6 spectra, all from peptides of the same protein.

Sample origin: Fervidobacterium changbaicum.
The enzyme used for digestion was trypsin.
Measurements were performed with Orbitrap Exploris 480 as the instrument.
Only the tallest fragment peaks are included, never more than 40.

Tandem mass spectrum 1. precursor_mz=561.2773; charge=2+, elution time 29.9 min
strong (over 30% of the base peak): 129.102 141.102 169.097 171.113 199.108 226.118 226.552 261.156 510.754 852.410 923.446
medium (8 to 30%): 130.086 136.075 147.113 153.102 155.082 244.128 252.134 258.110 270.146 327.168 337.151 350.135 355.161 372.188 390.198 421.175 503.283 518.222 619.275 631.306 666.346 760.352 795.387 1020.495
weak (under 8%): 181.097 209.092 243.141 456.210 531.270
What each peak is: 147.11 y1 +K | 261.16 y2 +N | 390.20 y3 +E | 503.28 y4 +L | 666.35 y5 +Y | 795.39 y6 +E | 852.41 y7 +G | 923.45 y8 +A | 1020.50 y9 +P | 510.75 y9++ | 199.11 b2 +TP | 270.15 b3 +A | 327.17 b4 +G | 456.21 b5 +E | 619.28 b6 +Y | 129.10 y1-H2O | 130.09 y1-NH3 | 244.13 y2-NH3 | 372.19 y3-H2O | 181.10 b2-H2O | 252.13 b3-H2O | 171.11 a2 | 141.10 internal-PA-CO | 169.10 internal-PA | 226.12 internal-PAG | 258.11 internal-AGE | 350.14 internal-GEY | 355.16 internal-PAGE | 421.18 internal-AGEY | 518.22 internal-PAGEY | 631.31 internal-PAGEYL | 136.08 imm Y
Candidate sequences:
1. TPAGEYLENK [almost certain, 99%]

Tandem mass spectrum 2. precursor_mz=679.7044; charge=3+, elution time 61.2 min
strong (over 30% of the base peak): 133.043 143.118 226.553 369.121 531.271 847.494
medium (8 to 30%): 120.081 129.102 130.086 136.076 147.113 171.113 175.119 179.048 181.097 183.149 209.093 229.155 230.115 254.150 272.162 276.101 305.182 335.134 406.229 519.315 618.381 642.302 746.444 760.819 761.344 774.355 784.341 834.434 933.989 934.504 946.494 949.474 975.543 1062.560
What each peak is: 147.11 y1 +K | 305.18 y3 +SA | 406.23 y4 +T | 519.32 y5 +L | 618.38 y6 +V | 746.44 y7 +Q | 847.49 y8 +T | 975.54 y9 +Q | 933.99 y17++ | 171.11 b2 +GL | 272.16 b3 +T | 949.47 b9 | 1062.56 b10 +L | 129.10 y1-H2O | 130.09 y1-NH3 | 254.15 b3-H2O | 143.12 a2 | 136.08 imm Y
Candidate sequences:
1. GLTVYRDGSLQTQVLTSAK [almost certain, 99%]

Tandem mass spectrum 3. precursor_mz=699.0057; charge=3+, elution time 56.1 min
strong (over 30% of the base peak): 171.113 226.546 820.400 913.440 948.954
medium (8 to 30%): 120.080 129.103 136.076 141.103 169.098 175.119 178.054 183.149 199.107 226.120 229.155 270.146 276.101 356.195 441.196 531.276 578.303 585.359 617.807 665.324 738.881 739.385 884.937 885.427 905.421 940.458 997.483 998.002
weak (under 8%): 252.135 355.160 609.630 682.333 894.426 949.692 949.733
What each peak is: 175.12 y1 +R | 617.81 y9++ | 682.33 y10++ +E | 738.88 y11++ +L | 820.40 y12++ +Y | 884.94 y13++ +E | 913.44 y14++ +G | 948.95 y15++ +A | 997.48 y16++ +P | 665.32 y16+++ | 199.11 b2 +TP | 270.15 b3 +A | 940.46 y15-NH3++ | 252.14 b3-H2O | 171.11 a2 | 141.10 internal-PA-CO | 169.10 internal-PA | 226.12 internal-PAG | 355.16 internal-PAGE | 136.08 imm Y | 739.39 y11++ isotope
Candidate sequences:
1. TPAGEYLENKWSDIC(cam)RR [almost certain, 99%]

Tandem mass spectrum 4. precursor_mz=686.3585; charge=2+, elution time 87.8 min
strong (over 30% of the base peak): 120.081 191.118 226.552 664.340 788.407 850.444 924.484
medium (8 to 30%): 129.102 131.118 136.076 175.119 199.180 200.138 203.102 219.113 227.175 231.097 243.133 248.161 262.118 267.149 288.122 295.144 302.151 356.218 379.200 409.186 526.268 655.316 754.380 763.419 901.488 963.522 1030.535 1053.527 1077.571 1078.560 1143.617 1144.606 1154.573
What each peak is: 175.12 y1 +R | 664.34 y6 | 763.42 y7 +V | 850.44 y8 +S | 963.52 y9 +I | 1077.57 y10 +N | 295.14 b2 +FF | 409.19 b3 +N | 267.15 a2 | 120.08 imm F
Candidate sequences:
1. FFNISVGITMSR [almost certain, 99%]
Likely co-fragmented peptide: AFTEGIVEFMTK (2+), giving 219.11 b2 | 248.16 y2 | 379.20 y3 | 526.27 y4 | 655.32 y5 | 754.38 y6 | 924.48 y8 | 1053.53 y9 | 1154.57 y10

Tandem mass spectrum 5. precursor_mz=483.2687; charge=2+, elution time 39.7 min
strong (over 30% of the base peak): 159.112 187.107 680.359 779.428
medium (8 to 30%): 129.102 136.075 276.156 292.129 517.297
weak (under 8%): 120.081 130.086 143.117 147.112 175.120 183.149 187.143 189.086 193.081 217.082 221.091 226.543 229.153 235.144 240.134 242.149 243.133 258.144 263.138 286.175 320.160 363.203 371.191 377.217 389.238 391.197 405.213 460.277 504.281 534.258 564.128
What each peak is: 147.11 y1 +K | 276.16 y2 +E | 389.24 y3 +L | 460.28 y4 +A | 517.30 y5 +G | 680.36 y6 +Y | 779.43 y7 +V | 187.11 b2 +SV | 286.18 b3 +V | 129.10 y1-H2O | 130.09 y1-NH3 | 258.14 y2-H2O | 159.11 a2 | 221.09 internal-YG | 235.14 internal-VY-CO | 242.15 internal-GAL | 243.13 internal-LE | 263.14 internal-VY | 292.13 internal-YGA | 320.16 internal-VYG | 371.19 internal-GALE | 391.20 internal-VYGA | 405.21 internal-YGAL | 136.08 imm Y
Candidate sequences:
1. SVVYGALEK [almost certain, 99%]

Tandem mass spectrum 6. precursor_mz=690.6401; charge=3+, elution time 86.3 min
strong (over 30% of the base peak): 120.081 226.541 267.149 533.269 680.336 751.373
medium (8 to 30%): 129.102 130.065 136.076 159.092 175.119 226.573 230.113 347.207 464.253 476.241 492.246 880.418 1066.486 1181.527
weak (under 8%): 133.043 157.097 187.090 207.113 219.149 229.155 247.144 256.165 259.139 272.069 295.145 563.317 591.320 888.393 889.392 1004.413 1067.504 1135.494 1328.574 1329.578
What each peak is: 175.12 y1 +R | 347.21 y3 +AT | 476.24 y4 +E | 533.27 y5 +G | 680.34 y6 +F | 751.37 y7 +A | 880.42 y8 +E | 1066.49 y9 +W | 1181.53 y10 +D | 1328.57 y11 +F | 888.39 y15++ | 295.15 b2 +FF | 889.39 b7 | 1004.41 b8 +D | 259.14 y2-NH3 | 230.11 y4-NH3++ | 267.15 a2 | 120.08 imm F | 159.09 imm W | 1329.58 y11 isotope
Candidate sequences:
1. FFM(ox)DGKFDWEAFGEATR [almost certain, 99%]

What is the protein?
Vitamin B12-dependent ribonucleotide reductase (CBS1_01785, A0ABX5QQ49).

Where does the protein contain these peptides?
SVVYGALEK (2-10), TPAGEYLENK (36-45), TPAGEYLENKWSDICRR (36-52), FFNISVGITMSR (249-260), FFMDGKFDWEAFGEATR (352-368), GLTVYRDGSLQTQVLTSAK (633-651).

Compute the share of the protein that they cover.
9% of the sequence (74 out of 844 residues).